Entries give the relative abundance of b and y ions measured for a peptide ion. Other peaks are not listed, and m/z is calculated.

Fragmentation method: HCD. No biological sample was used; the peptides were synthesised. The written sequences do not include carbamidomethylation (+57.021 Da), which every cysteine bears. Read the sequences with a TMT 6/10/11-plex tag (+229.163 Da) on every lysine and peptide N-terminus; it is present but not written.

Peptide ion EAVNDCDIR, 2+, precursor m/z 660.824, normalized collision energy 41
175.119 | 69 <y1> / 288.203 | 100 <y2> / 359.213 | 39 <b1> / 403.230 | 4 <y3> / 430.250 | 47 <b2> / 529.318 | 34 <b3> / 563.261 | 42 <y4> / 643.361 | 18 <b4>
678.288 | 4 <y5> / 758.388 | 33 <b5> / 792.331 | 7 <y6> / 891.399 | 7 <y7> / 918.419 | 4 <b6> / 962.436 | 17 <y8> / 1033.446 | 33 <b7>

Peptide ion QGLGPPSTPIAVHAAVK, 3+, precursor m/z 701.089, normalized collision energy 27
376.276 | 33 <y1> / 377.742 | 78 <y5 2+> / 427.276 | 11 <y6 2+> / 462.795 | 11 <y7 2+> / 475.344 | 33 <y2> / 528.334 | 11 <b3> / 546.381 | 78 <y3> / 567.863 | 33 <y9 2+>
585.356 | 22 <b4> / 617.418 | 100 <y4> / 742.925 | 56 <b13 2+> / 754.477 | 67 <y5> / 778.443 | 56 <b14 2+> / 813.962 | 22 <b15 2+> / 853.546 | 11 <y6> / 967.541 | 33 <b8>
1248.715 | 11 <b11> / 1347.783 | 22 <b12>

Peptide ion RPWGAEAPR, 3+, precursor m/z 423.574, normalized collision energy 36
136.589 | 2 <y2 2+> / 175.119 | 52 <y1> / 193.639 | 11 <b1 2+> / 272.172 | 20 <y2> / 343.209 | 44 <y3> / 363.716 | 4 <b4 2+> / 386.271 | 6 <b1> / 399.235 | 16 <b5 2+>
442.225 | 7 <y8 2+> / 463.756 | 100 <b6 2+> / 472.251 | 34 <y4> / 499.274 | 39 <b7 2+> / 543.289 | 26 <y5> / 547.801 | 5 <b8 2+> / 600.310 | 66 <y6> / 726.425 | 2 <b4>
786.389 | 12 <y7> / 883.442 | 30 <y8> / 926.505 | 11 <b6> / 997.542 | 2 <b7>

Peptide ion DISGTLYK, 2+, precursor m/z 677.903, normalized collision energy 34
345.197 | 100 <b1> / 376.276 | 57 <y1> / 458.281 | 45 <b2> / 539.339 | 41 <y2> / 545.313 | 23 <b3> / 602.335 | 12 <b4> / 652.423 | 24 <y3> / 703.382 | 33 <b5>
753.471 | 17 <y4> / 810.492 | 34 <y5> / 816.466 | 40 <b6> / 897.524 | 69 <y6> / 979.530 | 32 <b7> / 1010.608 | 40 <y7>

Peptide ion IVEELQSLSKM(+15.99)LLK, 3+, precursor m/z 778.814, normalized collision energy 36
343.254 | 100 <b1> / 376.276 | 71 <y1> / 442.323 | 46 <b2> / 489.360 | 36 <y2> / 553.872 | 7 <y5 2+> / 571.365 | 36 <b3> / 597.388 | 14 <y6 2+> / 602.444 | 29 <y3>
653.930 | 7 <y7 2+> / 697.446 | 14 <y8 2+> / 700.408 | 64 <b4> / 749.479 | 11 <y4> / 761.476 | 11 <y9 2+> / 793.482 | 46 <b10 2+> / 813.492 | 39 <b5> / 818.018 | 14 <y10 2+>
867.000 | 14 <b11 2+> / 882.539 | 14 <y11 2+> / 923.542 | 14 <b12 2+> / 941.551 | 32 <b6> / 947.060 | 18 <y12 2+> / 980.084 | 18 <b13 2+> / 996.594 | 39 <y13 2+> / 1028.583 | 25 <b7>
1141.667 | 11 <b8> / 1193.769 | 7 <y6> / 1228.699 | 11 <b9> / 1959.160 | 4 <b13>

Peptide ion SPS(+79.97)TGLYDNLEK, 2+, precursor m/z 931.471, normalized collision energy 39
317.202 | 100 <b1> / 376.276 | 94 <y1> / 414.255 | 5 <b2> / 505.318 | 38 <y2> / 618.402 | 19 <y3> / 641.348 | 12 <y9 2+> / 732.445 | 38 <y4> / 847.472 | 15 <y5>
1010.536 | 14 <y6> / 1180.641 | 6 <y8> / 1281.689 | 4 <y9>

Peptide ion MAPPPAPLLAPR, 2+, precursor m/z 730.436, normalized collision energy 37
175.119 | 7 <y1> / 272.172 | 11 <y2> / 333.719 | 4 <y6 2+> / 343.209 | 5 <y3> / 361.211 | 100 <b1> / 417.763 | 3 <y8 2+> / 432.248 | 96 <b2> / 456.293 | 3 <y4>
466.290 | 23 <y9 2+> / 514.816 | 6 <y10 2+> / 529.301 | 11 <b3> / 666.430 | 8 <y6> / 737.467 | 2 <y7> / 794.443 | 14 <b6> / 834.520 | 12 <y8> / 931.572 | 20 <y9>
1004.580 | 2 <b8> / 1028.625 | 57 <y10> / 1099.662 | 17 <y11> / 1117.664 | 4 <b9> / 1188.701 | 1 <b10>

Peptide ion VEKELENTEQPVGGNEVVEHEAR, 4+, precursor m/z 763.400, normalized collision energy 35
175.119 | 5 <y1> / 246.156 | 14 <y2> / 256.632 | 4 <y4 2+> / 329.239 | 3 <b1> / 370.688 | 3 <y6 2+> / 375.199 | 5 <y3> / 420.222 | 3 <y7 2+> / 458.281 | 3 <b2>
472.794 | 15 <b4 2+> / 512.258 | 20 <y4> / 529.337 | 21 <b5 2+> / 541.765 | 2 <y9 2+> / 570.276 | 2 <y10 2+> / 593.858 | 37 <b6 2+> / 598.786 | 6 <y11 2+> / 641.300 | 21 <y5>
648.321 | 2 <y12 2+> / 650.879 | 39 <b7 2+> / 696.847 | 9 <y13 2+> / 701.403 | 38 <b8 2+> / 740.369 | 42 <y6> / 765.924 | 84 <b9 2+> / 829.954 | 100 <b10 2+> / 839.437 | 21 <y7>
878.480 | 3 <b11 2+> / 928.014 | 8 <b12 2+> / 956.525 | 2 <b13 2+> / 968.480 | 9 <y8> / 1082.522 | 7 <y9> / 1106.578 | 2 <b16 2+> / 1139.544 | 10 <y10> / 1186.708 | 2 <b6>
1196.565 | 56 <y11> / 1295.634 | 10 <y12> / 1300.751 | 2 <b7> / 1392.687 | 19 <y13>

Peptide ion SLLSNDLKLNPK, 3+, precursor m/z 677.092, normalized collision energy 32
473.328 | 50 <y2> / 585.902 | 100 <y6 2+> / 587.371 | 12 <y3> / 665.411 | 38 <b8 2+> / 700.456 | 25 <y4> / 721.953 | 25 <b9 2+> / 743.953 | 12 <y9 2+> / 778.974 | 38 <b10 2+>
859.472 | 38 <b6>

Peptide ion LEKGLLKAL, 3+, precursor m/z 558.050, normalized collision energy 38
132.102 | 2 <y1> / 203.139 | 4 <y2> / 343.254 | 74 <b1> / 415.281 | 40 <b3 2+> / 443.792 | 38 <b4 2+> / 472.297 | 60 <b2> / 500.334 | 100 <b5 2+> / 556.876 | 74 <b6 2+>
560.397 | 52 <y3> / 600.926 | 68 <y7 2+> / 665.447 | 75 <y8 2+> / 673.481 | 36 <y4> / 735.505 | 3 <b7 2+> / 786.565 | 8 <y5> / 829.555 | 4 <b3> / 843.586 | 30 <y6>
886.576 | 3 <b4> / 999.660 | 9 <b5> / 1112.744 | 9 <b6>